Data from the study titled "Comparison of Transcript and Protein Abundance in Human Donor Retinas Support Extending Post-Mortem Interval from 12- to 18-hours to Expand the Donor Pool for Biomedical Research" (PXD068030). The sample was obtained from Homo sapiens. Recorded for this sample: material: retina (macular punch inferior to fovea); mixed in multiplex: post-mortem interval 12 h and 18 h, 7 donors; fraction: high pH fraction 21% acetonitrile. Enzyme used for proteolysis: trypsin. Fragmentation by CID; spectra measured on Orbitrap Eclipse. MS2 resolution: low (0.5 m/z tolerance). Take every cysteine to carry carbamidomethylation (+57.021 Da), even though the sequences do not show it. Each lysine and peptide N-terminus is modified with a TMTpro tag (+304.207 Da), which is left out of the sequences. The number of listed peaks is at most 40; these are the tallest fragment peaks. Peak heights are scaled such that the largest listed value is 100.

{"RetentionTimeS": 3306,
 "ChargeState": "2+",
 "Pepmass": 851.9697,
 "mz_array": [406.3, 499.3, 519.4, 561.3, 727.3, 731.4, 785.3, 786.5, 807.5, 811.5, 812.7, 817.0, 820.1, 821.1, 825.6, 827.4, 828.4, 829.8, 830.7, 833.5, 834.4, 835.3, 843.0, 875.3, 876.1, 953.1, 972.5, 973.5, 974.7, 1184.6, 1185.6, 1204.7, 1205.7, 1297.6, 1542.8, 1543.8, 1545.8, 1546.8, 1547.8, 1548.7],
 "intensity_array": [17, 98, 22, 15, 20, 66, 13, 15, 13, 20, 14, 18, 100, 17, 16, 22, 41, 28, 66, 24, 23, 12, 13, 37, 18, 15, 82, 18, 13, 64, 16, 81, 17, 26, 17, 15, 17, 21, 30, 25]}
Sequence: TLPDGSTLDVGPAR [highly likely]
Modifications: only the fixed ones; Formula: C67[13C]7H124N18[15N]2O25; Share of listed intensity explained: 51%; Bonds covered: 5 of 13; Organism: Homo sapiens; Neutral mass: 1701.925 Da; Order not shown by the fragments: P3-D4, G5-S6, T7-D9, V10-R14
Labelled peaks: b(1) = 406.3; y(5) = 499.3; b(2) = 519.4; b(4) = 731.4; y(8)-NH3 = 811.5; y(8) = 828.4; precursor-H2O 2+ = 843.0; b(6) = 875.3; y(10) = 972.5; y(10) isotope = 973.5; y(12) = 1184.6; y(12) isotope = 1185.6; b(9) = 1204.7; b(9) isotope = 1205.7; y(13) = 1297.6